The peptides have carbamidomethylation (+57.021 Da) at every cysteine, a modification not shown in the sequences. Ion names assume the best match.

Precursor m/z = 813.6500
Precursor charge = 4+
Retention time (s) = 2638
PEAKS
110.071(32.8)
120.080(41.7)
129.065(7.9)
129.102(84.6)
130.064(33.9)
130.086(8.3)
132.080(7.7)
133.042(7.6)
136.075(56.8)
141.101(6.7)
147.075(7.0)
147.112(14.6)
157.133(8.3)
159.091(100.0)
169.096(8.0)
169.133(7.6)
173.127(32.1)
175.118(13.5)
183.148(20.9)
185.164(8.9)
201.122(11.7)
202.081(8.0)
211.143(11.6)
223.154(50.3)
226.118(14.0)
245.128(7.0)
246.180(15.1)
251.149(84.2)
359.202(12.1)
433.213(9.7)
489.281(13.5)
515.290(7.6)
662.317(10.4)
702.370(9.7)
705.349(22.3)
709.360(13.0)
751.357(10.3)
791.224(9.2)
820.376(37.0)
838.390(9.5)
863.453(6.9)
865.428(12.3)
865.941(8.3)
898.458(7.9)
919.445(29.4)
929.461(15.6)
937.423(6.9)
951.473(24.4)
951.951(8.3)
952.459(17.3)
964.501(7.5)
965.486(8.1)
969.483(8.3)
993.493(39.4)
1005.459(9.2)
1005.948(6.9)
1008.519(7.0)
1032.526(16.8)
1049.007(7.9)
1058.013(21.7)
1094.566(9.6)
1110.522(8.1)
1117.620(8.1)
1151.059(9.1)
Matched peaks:
129.07 internal GA
129.10 y(1)-18
130.09 y(1)-17
133.04 immonium C(cam)
136.08 immonium Y
147.11 y(1)
159.09 immonium W
173.13 a(2)
183.15 internal PL-28
201.12 b(2)
211.14 internal PL
246.18 y(2)
489.28 y(4)
662.32 b(10)^2
705.35 y(6)
820.38 y(7)
838.39 b(6)
865.43 y(15)^2
919.45 y(8)
929.46 y(16)^2
951.47 b(7)
993.49 y(18)^2
1005.46 b(16)^2
1032.53 y(9)
1049.01 y(19)-18^2
1058.01 y(19)^2
1110.52 b(18)^2
1151.06 y(20)^2
Possible peptides:
- SIKYWCLWEGAQNGRCPLLVDSEGWVK (0.99)
PTMs: only the fixed ones | Elemental formula: C147H219N39O41S2 | Precursor error: +0.5 ppm | From protein: Polymeric immunoglobulin receptor (PIGR, P01833) | Residues whose order the peaks leave open: S1-I2, K3-C6, N13-C16, P17-L18, S22-E23, G24-W25

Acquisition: Origin (species): Homo sapiens. Recorded for this sample: material: urine; clinical group: healthy; extract: protein fraction (ultrafiltration retentate, digested); fraction: fraction 7-9; method: LC-MS/MS, Q Exactive. Fragmented using HCD.